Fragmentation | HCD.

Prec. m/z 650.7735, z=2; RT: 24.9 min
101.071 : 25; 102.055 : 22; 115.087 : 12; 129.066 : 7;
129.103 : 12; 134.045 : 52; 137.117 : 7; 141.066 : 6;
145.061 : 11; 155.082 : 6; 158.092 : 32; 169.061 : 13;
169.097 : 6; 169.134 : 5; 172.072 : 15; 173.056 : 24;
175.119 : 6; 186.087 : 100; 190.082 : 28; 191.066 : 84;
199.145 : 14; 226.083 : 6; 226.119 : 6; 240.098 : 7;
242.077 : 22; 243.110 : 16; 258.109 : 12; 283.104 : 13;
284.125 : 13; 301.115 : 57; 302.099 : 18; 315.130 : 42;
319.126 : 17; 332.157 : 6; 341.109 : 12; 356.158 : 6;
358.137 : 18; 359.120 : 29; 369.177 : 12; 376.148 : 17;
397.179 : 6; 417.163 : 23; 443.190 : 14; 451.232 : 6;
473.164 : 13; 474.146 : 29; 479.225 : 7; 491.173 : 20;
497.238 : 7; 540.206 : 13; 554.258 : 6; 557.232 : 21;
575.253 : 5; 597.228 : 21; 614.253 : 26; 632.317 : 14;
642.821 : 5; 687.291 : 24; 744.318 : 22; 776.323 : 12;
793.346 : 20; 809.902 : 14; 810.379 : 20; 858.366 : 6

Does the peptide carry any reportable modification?
Negative.

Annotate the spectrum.
134.045 is y1 +D, 191.066 is y2 +G, 319.126 is y3 +Q, 376.148 is y4 +G, 491.173 is y5 +D, 687.291 is y7 +PV, 744.318 is y8 +G, 858.366 is y9 +N, 186.087 is b2 +NA, 315.130 is b3 +E, 443.190 is b4 +Q, 557.232 is b5 +N, 614.253 is b6 +G, 810.379 is b8 +PV, 173.056 is y2-H2O, 301.115 is y3-H2O, 302.099 is y3-NH3, 358.137 is y4-H2O, 359.120 is y4-NH3, 473.164 is y5-H2O, 474.146 is y5-NH3, 169.061 is b2-NH3, 540.206 is b5-NH3, 597.228 is b6-NH3, 793.346 is b8-NH3, 158.092 is a2, 155.082 is internal GP, 172.072 is internal NG, 240.098 is internal EQ-H2O, 243.110 is internal QN, 258.109 is internal EQ, 369.177 is internal GPVD, 497.238 is internal PVDGQ, 554.258 is internal PVDGQG, 101.071 is immonium Q, 102.055 is immonium E

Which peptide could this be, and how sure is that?
NAEQNGPVDGQGD
Confidence in the match: 0.99
Lower-ranked matches: none found

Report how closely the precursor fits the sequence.
Taking 650.7736 as the calculated m/z, the error equals -0.2 ppm.

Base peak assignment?
That's b2 at m/z 186.087, in other words the first 2 residues (NA), charge 1+.

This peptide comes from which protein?
Heat shock 70 kDa protein 4 (HSPA4, P34932), residues 799 to 811.

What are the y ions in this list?
y1, y2, y3, y4, y5, y7, y8 and y9.